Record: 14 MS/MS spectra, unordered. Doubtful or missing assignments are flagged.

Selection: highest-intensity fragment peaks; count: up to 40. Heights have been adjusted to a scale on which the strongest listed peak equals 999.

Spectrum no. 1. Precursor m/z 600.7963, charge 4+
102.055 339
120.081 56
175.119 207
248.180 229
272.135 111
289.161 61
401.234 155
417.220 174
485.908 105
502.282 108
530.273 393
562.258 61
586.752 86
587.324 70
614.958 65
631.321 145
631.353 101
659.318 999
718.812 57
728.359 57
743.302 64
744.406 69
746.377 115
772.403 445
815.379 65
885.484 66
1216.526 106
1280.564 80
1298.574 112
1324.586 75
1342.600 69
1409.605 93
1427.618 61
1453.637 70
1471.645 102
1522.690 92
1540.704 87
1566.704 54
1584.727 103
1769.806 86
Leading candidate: (+229.16)-NGEELLEAVPYATDTIQNR and a calcium ion in place of two protons (+37.947 Da), position not fixed by the fragments (good, 90%)
Interpreted peaks: 102.06 imm(E), 175.12 y1, 272.14 y2-NH3, 289.16 y2, 401.23 b2, 417.22 y3, 502.28 a3, 530.27 b3, 631.32 a4, 631.35 y5, 659.32 b4, 744.41 a5, 746.38 y6, 772.40 b5, 885.48 b6, 1769.81 b14

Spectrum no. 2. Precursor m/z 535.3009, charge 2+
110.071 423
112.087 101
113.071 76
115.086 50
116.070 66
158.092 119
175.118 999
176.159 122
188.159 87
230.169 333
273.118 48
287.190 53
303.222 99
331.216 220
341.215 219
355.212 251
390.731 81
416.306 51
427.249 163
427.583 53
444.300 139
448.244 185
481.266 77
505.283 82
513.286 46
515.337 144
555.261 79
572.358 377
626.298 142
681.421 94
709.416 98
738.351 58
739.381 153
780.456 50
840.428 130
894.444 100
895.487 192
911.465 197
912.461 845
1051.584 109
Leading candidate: (+229.16)-TIAGHADR (firm, 99%)
Interpreted peaks: 110.07 imm(H), 112.09 imm(R-NH3), 158.09 y1-NH3, 175.12 y1, 230.17 intact tag, 273.12 y2-NH3, 303.22 a1, 331.22 b1, 355.21 b5++, 390.73 b6++, 416.31 a2, 444.30 b2, 448.24 b7++, 515.34 b3, 555.26 y5, 572.36 b4, 626.30 y6, 681.42 a5, 709.42 b5, 739.38 y7, 780.46 b6, 895.49 b7

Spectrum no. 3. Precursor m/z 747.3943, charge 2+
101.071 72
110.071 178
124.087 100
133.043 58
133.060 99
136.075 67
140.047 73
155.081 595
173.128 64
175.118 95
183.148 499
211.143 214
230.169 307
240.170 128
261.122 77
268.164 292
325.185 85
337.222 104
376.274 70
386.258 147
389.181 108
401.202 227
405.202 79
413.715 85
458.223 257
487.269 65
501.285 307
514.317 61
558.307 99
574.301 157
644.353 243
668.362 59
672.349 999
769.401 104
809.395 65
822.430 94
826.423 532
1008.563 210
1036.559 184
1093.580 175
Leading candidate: (+229.16)-GVDGNPGPIGPLGD (firm, 99%)
Interpreted peaks: 155.08 int(PG), 183.15 int(PI-CO), 211.14 int(PI), 230.17 intact tag, 268.16 int(GPI), 325.19 int(GPIG), 386.26 b2, 401.20 y4, 458.22 y5, 501.29 b3, 558.31 b4, 644.35 a5, 668.36 y7, 672.35 b5, 769.40 b6, 809.40 b7-NH3, 822.43 y9, 826.42 b7, 1008.56 a9, 1036.56 b9, 1093.58 b10

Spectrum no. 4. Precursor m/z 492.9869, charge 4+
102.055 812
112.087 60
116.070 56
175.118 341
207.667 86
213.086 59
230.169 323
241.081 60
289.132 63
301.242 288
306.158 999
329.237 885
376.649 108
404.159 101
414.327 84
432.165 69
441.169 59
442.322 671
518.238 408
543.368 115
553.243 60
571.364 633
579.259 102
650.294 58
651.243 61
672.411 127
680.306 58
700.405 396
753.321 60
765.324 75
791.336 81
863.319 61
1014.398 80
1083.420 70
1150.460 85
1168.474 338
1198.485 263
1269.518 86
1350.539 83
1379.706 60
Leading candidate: (+229.16)-VIEEAPSPFVDPDMR with a calcium ion in place of two protons (+37.947 Da) (unlocalised) (good, 90%)
Interpreted peaks: 102.06 imm(E), 112.09 imm(R-NH3), 175.12 y1, 213.09 int(PD), 230.17 intact tag, 289.13 y2-NH3, 301.24 a1, 306.16 y2, 329.24 b1, 404.16 y3-NH3, 414.33 a2, 442.32 b2, 518.24 y4, 543.37 a3, 571.36 b3, 672.41 a4, 700.41 b4, 1014.40 y8, 1083.42 y9-H2O, 1198.49 y10, 1269.52 y11

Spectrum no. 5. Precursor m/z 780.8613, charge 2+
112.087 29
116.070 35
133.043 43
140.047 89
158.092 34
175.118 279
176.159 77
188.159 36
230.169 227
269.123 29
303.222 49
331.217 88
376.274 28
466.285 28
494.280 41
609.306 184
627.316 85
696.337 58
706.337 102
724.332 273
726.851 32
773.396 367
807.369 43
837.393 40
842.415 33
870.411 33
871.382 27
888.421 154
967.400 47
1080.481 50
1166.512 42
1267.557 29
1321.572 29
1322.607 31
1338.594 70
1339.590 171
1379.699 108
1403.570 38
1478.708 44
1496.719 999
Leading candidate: (+229.16)-TYDN(+0.98)M(+15.99)C(+57.02)LLER (good, 90%)
Interpreted peaks: 112.09 imm(R-NH3), 133.04 imm(C(cam)), 158.09 y1-NH3, 175.12 y1, 230.17 intact tag, 303.22 a1, 331.22 b1, 466.29 a2, 494.28 b2, 609.31 b3, 696.34 a4, 724.33 b4, 773.40 y6-CH4SO, 807.37 b5-CH4SO, 837.39 y6, 888.42 y7-CH4SO, 967.40 b6-CH4SO, 1080.48 b7-CH4SO, 1166.51 y9-CH4SO, 1322.61 b9-CH4SO

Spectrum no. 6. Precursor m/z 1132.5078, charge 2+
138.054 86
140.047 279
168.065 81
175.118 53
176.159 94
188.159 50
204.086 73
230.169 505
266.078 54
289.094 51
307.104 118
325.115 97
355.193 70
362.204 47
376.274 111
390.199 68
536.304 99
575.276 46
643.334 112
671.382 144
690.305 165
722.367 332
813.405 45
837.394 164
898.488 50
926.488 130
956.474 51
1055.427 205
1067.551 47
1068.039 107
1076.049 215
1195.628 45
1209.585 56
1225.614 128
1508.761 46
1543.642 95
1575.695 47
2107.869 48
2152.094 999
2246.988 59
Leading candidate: (+229.16)-C(+57.02)GQDSYDIC(+57.02)VN(+0.98)GEC(+57.02)K(+229.16) (firm, 99%)
Interpreted peaks: 230.17 intact tag, 362.20 a1, 376.27 y1, 390.20 b1, 536.30 y2, 575.28 b3, 690.31 b4, 722.37 y4, 837.39 y5, 1055.43 b7, 1209.59 y8

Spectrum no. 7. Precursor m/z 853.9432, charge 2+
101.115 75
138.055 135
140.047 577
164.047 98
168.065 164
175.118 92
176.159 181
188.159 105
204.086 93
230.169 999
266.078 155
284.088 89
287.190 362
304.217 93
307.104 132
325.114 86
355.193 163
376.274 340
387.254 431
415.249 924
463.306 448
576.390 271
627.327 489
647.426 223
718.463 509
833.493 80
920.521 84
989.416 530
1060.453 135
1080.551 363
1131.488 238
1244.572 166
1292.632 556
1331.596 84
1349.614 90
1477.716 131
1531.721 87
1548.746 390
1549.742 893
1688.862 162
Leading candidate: (+229.16)-GQPDC(+57.02)SDAALSK(+229.16) (fair, 75%)
Interpreted peaks: 230.17 intact tag, 287.19 b1, 376.27 y1, 387.25 a2, 415.25 b2, 463.31 y2, 576.39 y3, 627.33 b4, 647.43 y4, 718.46 y5, 833.49 y6, 920.52 y7, 989.42 b7, 1060.45 b8, 1080.55 y8, 1131.49 b9, 1244.57 b10, 1292.63 y10, 1331.60 b11

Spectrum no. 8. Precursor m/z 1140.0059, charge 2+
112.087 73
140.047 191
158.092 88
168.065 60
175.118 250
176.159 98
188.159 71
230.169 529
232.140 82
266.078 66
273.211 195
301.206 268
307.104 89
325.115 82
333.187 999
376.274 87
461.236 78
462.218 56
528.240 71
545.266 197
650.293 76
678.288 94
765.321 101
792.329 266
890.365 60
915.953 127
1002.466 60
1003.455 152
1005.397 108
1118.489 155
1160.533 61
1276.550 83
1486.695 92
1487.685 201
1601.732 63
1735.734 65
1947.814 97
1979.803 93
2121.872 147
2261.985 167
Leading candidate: (+229.16)-AC(+57.02)GC(+57.02)NPLGTIGEC(+57.02)NPDTGR as its M+1 isotope (speculative, 30%) or (+229.16)-AC(+57.02)GC(+57.02)N(+0.98)PLGTIGEC(+57.02)NPDTGR (speculative, 5%)
The extra dalton could be deamidation or an isotope peak.
Interpreted peaks (top candidate): 112.09 imm(R-NH3), 158.09 y1-NH3, 175.12 y1, 230.17 intact tag, 232.14 y2, 273.21 a1, 301.21 b1, 333.19 y3, 461.24 b2, 528.24 y5-NH3, 545.27 y5, 650.29 a4, 678.29 b4, 792.33 b5, 1002.47 b7, 1005.40 y9, 1118.49 y10, 1160.53 b9, 1276.55 y12, 1486.70 y14

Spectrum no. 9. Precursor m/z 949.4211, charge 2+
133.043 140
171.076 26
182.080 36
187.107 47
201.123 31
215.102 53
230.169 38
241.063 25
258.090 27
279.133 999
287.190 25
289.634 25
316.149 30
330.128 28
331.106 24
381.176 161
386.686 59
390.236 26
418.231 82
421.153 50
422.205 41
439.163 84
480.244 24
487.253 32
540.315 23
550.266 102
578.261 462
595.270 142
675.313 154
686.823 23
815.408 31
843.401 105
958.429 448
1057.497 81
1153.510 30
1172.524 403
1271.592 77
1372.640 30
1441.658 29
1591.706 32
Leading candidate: (+229.16)-GMC(+57.02)PPADVDVTSC(+57.02)PY (firm, 99%)
Interpreted peaks: 133.04 imm(C(cam)), 182.08 y1, 187.11 int(DV-CO), 201.12 int(VT), 215.10 int(DV), 230.17 intact tag, 258.09 int(C(+57.02)P), 279.13 y2, 287.19 b1, 316.15 int(DVT), 330.13 int(DVD), 381.18 int(PPAD), 390.24 a2, 418.23 b2, 421.15 y3-H2O, 439.16 y3, 480.24 int(PPADV), 550.27 a3, 578.26 b3, 595.27 int(PPADVD), 675.31 b4, 815.41 a6, 843.40 b6, 958.43 b7, 1057.50 b8, 1172.52 b9, 1271.59 b10, 1372.64 b11, 1441.66 b12-H2O

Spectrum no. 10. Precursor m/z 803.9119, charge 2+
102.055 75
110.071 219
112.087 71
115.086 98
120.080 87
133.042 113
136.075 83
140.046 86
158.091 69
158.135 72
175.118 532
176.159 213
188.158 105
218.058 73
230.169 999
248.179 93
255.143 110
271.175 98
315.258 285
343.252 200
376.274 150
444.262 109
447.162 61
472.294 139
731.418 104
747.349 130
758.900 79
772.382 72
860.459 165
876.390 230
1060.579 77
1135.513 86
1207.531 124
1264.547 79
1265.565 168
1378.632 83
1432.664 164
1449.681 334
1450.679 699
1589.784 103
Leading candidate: (+229.16)-IEC(+57.02)DQ(+0.98)IGC(+57.02)LLR (firm, 99%)
Interpreted peaks: 102.06 imm(E), 112.09 imm(R-NH3), 133.04 imm(C(cam)), 158.09 y1-NH3, 175.12 y1, 230.17 intact tag, 271.18 y2-NH3, 315.26 a1, 343.25 b1, 472.29 b2, 731.42 y6, 747.35 b4, 860.46 y7, 876.39 b5, 1135.51 y9, 1264.55 y10

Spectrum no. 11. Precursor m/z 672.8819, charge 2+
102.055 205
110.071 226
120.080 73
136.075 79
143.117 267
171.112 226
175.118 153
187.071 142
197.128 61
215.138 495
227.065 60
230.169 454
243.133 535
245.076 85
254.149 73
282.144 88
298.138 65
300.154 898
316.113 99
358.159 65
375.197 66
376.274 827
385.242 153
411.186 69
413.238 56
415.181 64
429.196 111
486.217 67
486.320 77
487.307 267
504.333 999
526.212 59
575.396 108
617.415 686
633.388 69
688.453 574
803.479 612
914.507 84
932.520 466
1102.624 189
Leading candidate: LEGLEDALQK(+229.16) (firm, 99%)
Interpreted peaks: 102.06 imm(E), 143.12 int(GL-CO), 171.11 int(GL), 187.07 int(EG), 215.14 a2, 227.07 int(ED-H2O), 230.17 intact tag, 243.13 b2, 245.08 int(ED), 282.14 b3-H2O, 300.15 b3, 316.11 int(EDA), 358.16 int(LED), 376.27 y1, 385.24 a4, 413.24 b4, 415.18 int(GLED), 429.20 int(EGLE), 486.32 y2-H2O, 487.31 y2-NH3, 504.33 y2, 617.42 y3, 688.45 y4, 803.48 y5, 914.51 y6-H2O, 932.52 y6, 1102.62 y8

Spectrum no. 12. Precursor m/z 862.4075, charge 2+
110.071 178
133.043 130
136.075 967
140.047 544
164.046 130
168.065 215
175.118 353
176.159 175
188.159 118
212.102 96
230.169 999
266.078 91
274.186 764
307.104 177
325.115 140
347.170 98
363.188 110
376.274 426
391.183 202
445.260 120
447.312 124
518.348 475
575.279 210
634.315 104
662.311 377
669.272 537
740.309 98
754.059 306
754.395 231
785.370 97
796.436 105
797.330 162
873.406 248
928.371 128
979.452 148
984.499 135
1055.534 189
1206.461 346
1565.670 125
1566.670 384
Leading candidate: (+229.16)-C(+57.02)YDAGMYDAAK(+229.16) as its M+1 isotope (good, 90%)
Interpreted peaks: 133.04 imm(C(cam)), 136.08 imm(Y), 230.17 intact tag, 376.27 y1, 447.31 y2, 518.35 y3, 796.44 y5, 984.50 y7, 1055.53 y8

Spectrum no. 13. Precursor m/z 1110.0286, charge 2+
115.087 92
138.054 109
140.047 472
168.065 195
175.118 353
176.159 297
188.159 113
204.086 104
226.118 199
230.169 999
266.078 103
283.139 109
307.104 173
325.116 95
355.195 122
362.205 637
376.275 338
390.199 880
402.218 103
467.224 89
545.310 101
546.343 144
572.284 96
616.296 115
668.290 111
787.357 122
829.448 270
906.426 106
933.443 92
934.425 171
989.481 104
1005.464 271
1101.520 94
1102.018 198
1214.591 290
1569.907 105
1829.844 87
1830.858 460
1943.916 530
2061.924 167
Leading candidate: (+229.16)-C(+57.02)PQ(+0.98)GNFAPQC(+57.02)PGTVTAQR (fair, 80%)
Interpreted peaks: 175.12 y1, 230.17 intact tag, 355.20 int(PGTV), 362.21 a1, 390.20 b1, 616.30 b3, 787.36 b5, 829.45 y8, 906.43 y17-H2O++, 934.43 b6, 989.48 y9, 1005.46 b7, 1101.52 prec-NH3++, 1102.02 prec-NH3++ iso1, 1214.59 y11, 1829.84 y17

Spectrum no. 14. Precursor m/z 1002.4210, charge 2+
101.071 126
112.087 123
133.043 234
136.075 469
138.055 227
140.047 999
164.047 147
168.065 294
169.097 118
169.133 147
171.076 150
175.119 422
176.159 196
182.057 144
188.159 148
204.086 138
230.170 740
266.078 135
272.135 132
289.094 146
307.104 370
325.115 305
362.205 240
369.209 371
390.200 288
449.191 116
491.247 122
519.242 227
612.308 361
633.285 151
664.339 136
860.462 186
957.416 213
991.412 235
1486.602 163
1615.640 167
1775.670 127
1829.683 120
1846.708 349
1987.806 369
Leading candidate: (+229.16)-C(+57.02)ENFN(-17.03)GGYQC(+57.02)IC(+57.02)NR (speculative, 35%)
Interpreted peaks: 101.07 imm(Q), 112.09 imm(R-NH3), 133.04 imm(C(cam)), 136.08 imm(Y), 175.12 y1, 230.17 intact tag, 272.14 y2-NH3, 362.21 a1, 390.20 b1, 449.19 y3, 491.25 a2, 519.24 b2, 633.29 b3, 991.41 b7

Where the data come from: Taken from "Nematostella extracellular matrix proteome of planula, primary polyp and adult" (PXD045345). This one is from Nematostella vectensis. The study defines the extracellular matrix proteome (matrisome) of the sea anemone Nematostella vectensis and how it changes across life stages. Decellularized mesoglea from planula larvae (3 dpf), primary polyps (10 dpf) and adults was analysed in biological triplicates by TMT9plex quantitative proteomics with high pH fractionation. The digestion used trypsin. Instrument | Q Exactive.